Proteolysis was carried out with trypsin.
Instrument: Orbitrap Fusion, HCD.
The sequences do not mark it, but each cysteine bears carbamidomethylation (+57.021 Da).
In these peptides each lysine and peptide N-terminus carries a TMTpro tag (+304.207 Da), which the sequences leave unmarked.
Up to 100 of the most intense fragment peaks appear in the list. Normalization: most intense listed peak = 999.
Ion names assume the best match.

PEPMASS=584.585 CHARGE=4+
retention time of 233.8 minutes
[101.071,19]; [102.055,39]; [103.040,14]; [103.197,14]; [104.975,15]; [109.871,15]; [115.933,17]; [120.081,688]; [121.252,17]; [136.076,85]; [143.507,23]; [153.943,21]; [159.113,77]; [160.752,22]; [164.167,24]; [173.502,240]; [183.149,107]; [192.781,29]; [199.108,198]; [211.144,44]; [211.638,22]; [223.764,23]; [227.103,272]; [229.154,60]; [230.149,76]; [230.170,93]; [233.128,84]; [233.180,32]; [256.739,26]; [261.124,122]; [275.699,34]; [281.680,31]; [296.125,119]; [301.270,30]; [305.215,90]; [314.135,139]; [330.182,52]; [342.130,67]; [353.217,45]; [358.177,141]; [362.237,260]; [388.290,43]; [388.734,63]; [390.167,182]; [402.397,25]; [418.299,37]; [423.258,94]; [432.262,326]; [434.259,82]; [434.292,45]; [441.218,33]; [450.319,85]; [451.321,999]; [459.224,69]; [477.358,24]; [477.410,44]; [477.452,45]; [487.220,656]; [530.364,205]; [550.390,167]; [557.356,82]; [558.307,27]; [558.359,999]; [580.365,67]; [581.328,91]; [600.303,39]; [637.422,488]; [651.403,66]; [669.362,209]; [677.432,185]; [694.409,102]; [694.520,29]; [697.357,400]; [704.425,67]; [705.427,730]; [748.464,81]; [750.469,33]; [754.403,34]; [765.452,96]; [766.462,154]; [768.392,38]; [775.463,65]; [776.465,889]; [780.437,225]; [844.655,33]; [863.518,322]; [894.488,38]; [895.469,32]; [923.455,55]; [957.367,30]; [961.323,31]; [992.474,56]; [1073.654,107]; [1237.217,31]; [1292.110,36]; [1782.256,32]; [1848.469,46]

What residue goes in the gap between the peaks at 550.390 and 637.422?
The gap comes to 87.032. The residue that fits is serine (S), residue mass 87.032.

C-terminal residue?
It is lysine (K).

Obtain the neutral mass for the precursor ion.
That works out to 2334.311 Da: (m/z − 1.00728) × 4.

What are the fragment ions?
102.055 [imm(E)]; 120.081 [imm(F)]; 136.076 [imm(Y)]; 183.149 [PL-CO internal]; 199.108 [EP-CO internal]; 211.144 [PL internal]; 227.103 [EP internal]; 233.128 [PY-CO internal]; 261.124 [PY internal]; 275.699 [y2^2]; 296.125 [PES-H2O internal]; 305.215 [whole tag]; 314.135 [PES internal]; 358.177 [PPY internal]; 362.237 [b1]; 390.167 [PYE internal]; 423.258 [y5-H2O^2]; 432.262 [y5^2]; 434.292 [y1-NH3]; 451.321 [y1]; 487.220 [PPYE internal]; 530.364 [a3]; 550.390 [y2]; 558.359 [b3]; 600.303 [PYEPL internal]; 637.422 [y3]; 677.432 [a4]; 697.357 [PPYEPL internal]; 705.427 [b4]; 748.464 [a5]; 766.462 [y4]; 776.465 [b5]; 780.437 [y11^2]; 863.518 [y5]; 1073.654 [y7]

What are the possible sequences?
GPVFAPPYEPLPESVK (99%)

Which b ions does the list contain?
b1, b3, b4 and b5.

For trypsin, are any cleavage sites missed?
No.

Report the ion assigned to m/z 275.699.
The peak at m/z 275.699 belongs to y2^2, i.e. the last 2 residues (VK), charge 2+.

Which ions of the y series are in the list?
y1, y2, y3, y4, y5, y7 and y11.